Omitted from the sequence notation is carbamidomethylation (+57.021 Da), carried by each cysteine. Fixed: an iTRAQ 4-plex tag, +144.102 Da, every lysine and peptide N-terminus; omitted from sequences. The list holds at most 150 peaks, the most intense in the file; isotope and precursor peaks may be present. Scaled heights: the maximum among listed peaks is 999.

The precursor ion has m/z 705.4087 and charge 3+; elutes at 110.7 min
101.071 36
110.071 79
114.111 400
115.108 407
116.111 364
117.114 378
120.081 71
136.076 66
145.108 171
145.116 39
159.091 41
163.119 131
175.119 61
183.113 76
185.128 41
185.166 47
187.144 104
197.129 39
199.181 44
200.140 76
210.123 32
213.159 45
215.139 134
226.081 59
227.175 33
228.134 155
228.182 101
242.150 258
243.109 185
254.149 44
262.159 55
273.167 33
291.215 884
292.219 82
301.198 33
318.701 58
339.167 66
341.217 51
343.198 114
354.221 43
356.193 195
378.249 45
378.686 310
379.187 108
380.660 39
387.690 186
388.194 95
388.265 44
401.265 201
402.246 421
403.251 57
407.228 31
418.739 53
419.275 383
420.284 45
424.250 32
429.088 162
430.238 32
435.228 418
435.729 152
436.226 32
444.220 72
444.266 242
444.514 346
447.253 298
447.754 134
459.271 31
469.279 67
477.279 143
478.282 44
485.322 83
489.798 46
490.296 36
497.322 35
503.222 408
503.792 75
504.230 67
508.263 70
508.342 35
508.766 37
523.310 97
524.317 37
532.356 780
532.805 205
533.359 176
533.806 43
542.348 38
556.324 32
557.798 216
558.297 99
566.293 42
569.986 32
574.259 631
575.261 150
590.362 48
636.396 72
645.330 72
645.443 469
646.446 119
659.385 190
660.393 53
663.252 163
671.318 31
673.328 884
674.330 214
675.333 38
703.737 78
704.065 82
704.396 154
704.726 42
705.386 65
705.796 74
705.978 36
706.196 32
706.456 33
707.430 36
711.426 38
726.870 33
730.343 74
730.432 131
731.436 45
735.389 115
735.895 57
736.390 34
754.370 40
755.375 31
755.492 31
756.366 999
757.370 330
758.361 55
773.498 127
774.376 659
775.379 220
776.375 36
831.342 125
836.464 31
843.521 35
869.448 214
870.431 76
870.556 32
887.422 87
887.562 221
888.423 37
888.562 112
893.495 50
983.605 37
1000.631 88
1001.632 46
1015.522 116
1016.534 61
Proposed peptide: ENDAVTIQVLNQLIQK
How sure: very strong, 99%
Modified residues: only the fixed ones; Elemental formula: C87[13C]6H160N24[15N]2O29; Calculated monoisotopic mass: 2113.1987 Da; Error: +2.7 ppm; Precursor neutral mass: 2113.204 Da; Residues the ladder does not order: E1-D3, I7-Q8, L10-N11
Labelled peaks: y1 (291.215), y2 (419.275), y3 (532.356), y4 (645.443), y5 (773.498), y7 (1000.631), b3 (503.222), b4 (574.259), b5 (673.328), b6 (774.376), b8 (1015.522), y2-H2O (401.265), y2-NH3 (402.246), y7-NH3 (983.605), b6-H2O (756.366), b7-H2O (869.448), b7-NH3 (870.431), a5 (645.330), internal-VL-CO (185.166), internal-TI-CO (187.144), internal-TI-H2O (197.129), internal-LI-CO (199.181), internal-QV-CO (200.140), internal-VL (213.159), internal-TI (215.139), internal-LI (227.175), internal-QV (228.134), internal-IQ (242.150), internal-NQ (243.109), internal-IQV (341.217), internal-TIQ (343.198), internal-LNQ (356.193), internal-LNQL (469.279), imm Q (101.071), intact tag (145.108), reporter (114.111), reporter (115.108), reporter (116.111), reporter (117.114), y1 13C (292.219), y2-NH3 13C (403.251), y2 13C (420.284), b3 13C (504.230), y3 13C (533.359), b4 13C (575.261), y4 13C (646.446), b5 13C (674.330), b5 13C2 (675.333), b6-H2O 13C (757.370), b6-H2O 13C2 (758.361), b6 13C (775.379), b6 13C2 (776.375), y7 13C (1001.632), b8 13C (1016.534)

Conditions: Sample origin: Homo sapiens. Conditions of this sample: strain: HCT116; material: cells; health: colorectal cancer; itraq mix: metastatic clone (116, 117) vs non-metastatic parent clone (114, 115). Peptides were produced with trypsin as the protease. Data were collected on LTQ Orbitrap Velos.